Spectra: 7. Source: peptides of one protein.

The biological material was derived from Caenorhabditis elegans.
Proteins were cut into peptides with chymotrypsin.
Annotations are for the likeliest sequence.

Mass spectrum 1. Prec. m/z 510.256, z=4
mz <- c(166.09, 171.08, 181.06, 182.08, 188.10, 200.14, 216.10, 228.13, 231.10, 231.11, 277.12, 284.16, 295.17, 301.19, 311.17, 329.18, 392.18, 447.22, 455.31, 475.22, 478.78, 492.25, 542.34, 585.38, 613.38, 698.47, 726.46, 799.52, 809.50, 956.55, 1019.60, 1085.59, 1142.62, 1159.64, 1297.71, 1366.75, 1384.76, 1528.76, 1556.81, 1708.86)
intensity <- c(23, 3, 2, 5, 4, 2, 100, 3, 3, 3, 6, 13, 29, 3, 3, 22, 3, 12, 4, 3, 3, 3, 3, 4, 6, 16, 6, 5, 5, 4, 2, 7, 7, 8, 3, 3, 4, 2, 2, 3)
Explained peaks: 166.09: y1 +F, 455.31: b4, 542.34: b5 +S, 613.38: b6 +A, 726.46: b7 +L, 956.55: b9 +TE, 478.78: b9^2, 1085.59: b10 +E, 1142.62: b11 +G, 1384.76: b13 +KN, 277.12: y2-H2O, 809.50: b8-H2O, 1366.75: b13-H2O, 585.38: a6, 698.47: a7
Leading candidate: RIGKSALTEEGKNNGSTEF (prob. 0.90)

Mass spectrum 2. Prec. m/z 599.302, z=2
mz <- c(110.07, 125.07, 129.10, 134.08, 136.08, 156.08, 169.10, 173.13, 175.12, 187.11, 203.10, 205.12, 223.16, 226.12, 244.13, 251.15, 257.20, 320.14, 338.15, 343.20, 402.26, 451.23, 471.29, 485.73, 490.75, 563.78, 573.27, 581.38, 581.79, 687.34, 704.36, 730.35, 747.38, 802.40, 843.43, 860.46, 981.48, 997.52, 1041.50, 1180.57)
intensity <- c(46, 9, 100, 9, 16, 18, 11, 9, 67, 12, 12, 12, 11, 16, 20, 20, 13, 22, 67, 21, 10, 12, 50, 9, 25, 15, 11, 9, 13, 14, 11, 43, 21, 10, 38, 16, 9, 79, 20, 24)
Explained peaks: 175.12: y1 +R, 402.26: y3 +AR, 747.38: y6 +SEE, 860.46: y7 +L, 997.52: y8 +H, 563.78: y9^2 +E, 338.15: b3 +AEH, 451.23: b4 +L, 730.35: y6-NH3, 843.43: y7-NH3, 490.75: y8-NH3^2, 320.14: b3-H2O, 223.16: HL-CO internal, 251.15: HL internal, 110.07: Imm-H
Leading candidate: AEHLSEEARR (prob. 0.99)

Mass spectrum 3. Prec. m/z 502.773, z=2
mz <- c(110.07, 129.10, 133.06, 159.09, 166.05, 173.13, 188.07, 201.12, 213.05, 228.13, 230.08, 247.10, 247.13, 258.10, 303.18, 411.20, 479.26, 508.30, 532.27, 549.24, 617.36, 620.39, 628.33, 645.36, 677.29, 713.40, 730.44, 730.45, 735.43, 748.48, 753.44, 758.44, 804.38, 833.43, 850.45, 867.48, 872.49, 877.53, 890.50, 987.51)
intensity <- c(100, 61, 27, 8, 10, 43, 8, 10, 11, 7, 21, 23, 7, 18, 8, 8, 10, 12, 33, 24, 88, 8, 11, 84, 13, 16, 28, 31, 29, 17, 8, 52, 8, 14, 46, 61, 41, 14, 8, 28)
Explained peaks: 133.06: y1 +N, 247.10: y2 +N, 867.48: y7, 532.27: b4, 645.36: b5 +I, 758.44: b6 +I, 872.49: b7 +N, 230.08: y2-NH3, 713.40: y6-NH3, 850.45: y7-NH3, 628.33: b5-NH3, 247.13: a2, 617.36: a5, 730.45: a6, 228.13: IN internal, 508.30: HRTI internal, 110.07: Imm-H
Leading candidate: HHRTIINN (prob. 0.99)

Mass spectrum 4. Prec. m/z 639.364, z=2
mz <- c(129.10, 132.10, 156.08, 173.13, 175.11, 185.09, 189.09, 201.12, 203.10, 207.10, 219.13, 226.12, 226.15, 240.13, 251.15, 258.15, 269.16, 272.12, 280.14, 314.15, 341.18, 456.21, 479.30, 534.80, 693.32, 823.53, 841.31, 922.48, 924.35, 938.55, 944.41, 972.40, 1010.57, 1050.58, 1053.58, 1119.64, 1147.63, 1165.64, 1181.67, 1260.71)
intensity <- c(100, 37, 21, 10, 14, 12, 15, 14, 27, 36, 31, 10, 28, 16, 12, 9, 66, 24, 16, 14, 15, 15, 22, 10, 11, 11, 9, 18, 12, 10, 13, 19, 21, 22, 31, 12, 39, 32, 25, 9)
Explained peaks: 132.10: y1 +L, 269.16: y2 +H, 479.30: y4 +PI, 226.15: b2 +PK, 341.18: b3 +D, 456.21: b4 +D, 251.15: y2-H2O
Leading candidate: PKDDKSKPIHL (prob. 0.99)

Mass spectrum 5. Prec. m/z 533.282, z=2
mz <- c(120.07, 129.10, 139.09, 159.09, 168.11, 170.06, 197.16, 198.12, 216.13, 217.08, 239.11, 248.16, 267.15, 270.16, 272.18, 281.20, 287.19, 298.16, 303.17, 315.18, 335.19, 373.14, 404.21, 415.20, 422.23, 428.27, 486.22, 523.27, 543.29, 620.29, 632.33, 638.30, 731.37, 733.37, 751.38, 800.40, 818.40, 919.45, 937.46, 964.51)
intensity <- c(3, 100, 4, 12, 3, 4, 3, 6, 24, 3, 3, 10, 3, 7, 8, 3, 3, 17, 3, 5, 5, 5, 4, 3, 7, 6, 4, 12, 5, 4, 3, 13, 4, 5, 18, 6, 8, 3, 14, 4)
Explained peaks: 120.07: y1 +T, 248.16: y2 +K, 335.19: y3 +S, 422.23: y4 +S, 523.27: y5 +T, 638.30: y6 +D, 751.38: y7 +I, 937.46: y8 +W, 315.18: b2 +KW, 428.27: b3 +I, 543.29: b4 +D, 731.37: b6 +TS, 818.40: b7 +S, 404.21: y4-H2O, 620.29: y6-H2O, 733.37: y7-H2O, 919.45: y8-H2O, 298.16: b2-NH3, 800.40: b7-H2O, 287.19: a2, 198.12: SK-H2O internal, 216.13: SK internal, 217.08: DT internal, 303.17: SSK internal, 415.20: WID internal, 159.09: Imm-W
Leading candidate: KWIDTSSKT (prob. 0.99)

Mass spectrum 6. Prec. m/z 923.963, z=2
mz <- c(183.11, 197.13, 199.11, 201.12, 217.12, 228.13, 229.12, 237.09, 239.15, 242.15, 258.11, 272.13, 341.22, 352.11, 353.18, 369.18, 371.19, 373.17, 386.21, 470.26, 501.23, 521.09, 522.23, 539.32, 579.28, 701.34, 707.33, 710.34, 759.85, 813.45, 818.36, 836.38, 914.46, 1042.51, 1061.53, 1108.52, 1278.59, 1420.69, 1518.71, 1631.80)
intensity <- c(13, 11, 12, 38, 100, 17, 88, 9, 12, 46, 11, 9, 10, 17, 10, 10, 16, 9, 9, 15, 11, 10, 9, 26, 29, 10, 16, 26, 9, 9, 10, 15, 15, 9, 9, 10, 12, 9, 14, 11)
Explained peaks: 237.09: y1 +W[+31.9898], 352.11: y2 +D, 579.28: y4 +KV, 707.33: y5 +Q, 836.38: y6 +E, 1278.59: y11, 229.12: b2 +VE, 470.26: b4 +IQ, 818.36: y6-H2O, 201.12: a2, 341.22: IQV internal, 353.18: EIQ-H2O internal, 371.19: EIQ internal, 386.21: EQK internal
Leading candidate: VEIQVNGGTIEQKVDW[+31.9898] (prob. 0.90)

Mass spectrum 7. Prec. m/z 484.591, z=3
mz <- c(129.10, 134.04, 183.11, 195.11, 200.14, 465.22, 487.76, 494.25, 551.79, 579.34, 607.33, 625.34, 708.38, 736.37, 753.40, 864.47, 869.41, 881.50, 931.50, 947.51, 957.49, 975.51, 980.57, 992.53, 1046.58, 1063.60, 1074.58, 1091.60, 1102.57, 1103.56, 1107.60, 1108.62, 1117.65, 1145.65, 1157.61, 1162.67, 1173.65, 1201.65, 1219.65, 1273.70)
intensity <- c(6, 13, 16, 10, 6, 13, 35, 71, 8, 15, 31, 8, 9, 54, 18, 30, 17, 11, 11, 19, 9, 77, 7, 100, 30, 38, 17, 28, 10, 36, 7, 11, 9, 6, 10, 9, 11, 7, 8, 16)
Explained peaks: 134.04: y1 +D, 494.25: b4, 607.33: b5 +L, 736.37: b6 +E, 864.47: b7 +K, 992.53: b8 +Q, 1091.60: b9 +V, 1219.65: b10 +Q, 975.51: b8-NH3, 487.76: b8-H2O^2, 1074.58: b9-NH3, 1201.65: b10-H2O, 579.34: a5, 708.38: a6, 1063.60: a9
Leading candidate: AREHLEKQVQVD (prob. 0.99)

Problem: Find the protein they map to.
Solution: Large ribosomal subunit protein uL3 (rpl-3, P50880).

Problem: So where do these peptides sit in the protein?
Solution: PKDDKSKPIHL (33-43), AEHLSEEARR (107-116), VEIQVNGGTIEQKVDW (181-196), AREHLEKQVQVD (197-208), HHRTIINN (275-282), RIGKSALTEEGKNNGSTEF (286-304), KWIDTSSKT (363-371).

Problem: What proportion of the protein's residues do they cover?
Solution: The sequence coverage is 85 of 401 residues, equal to 21%.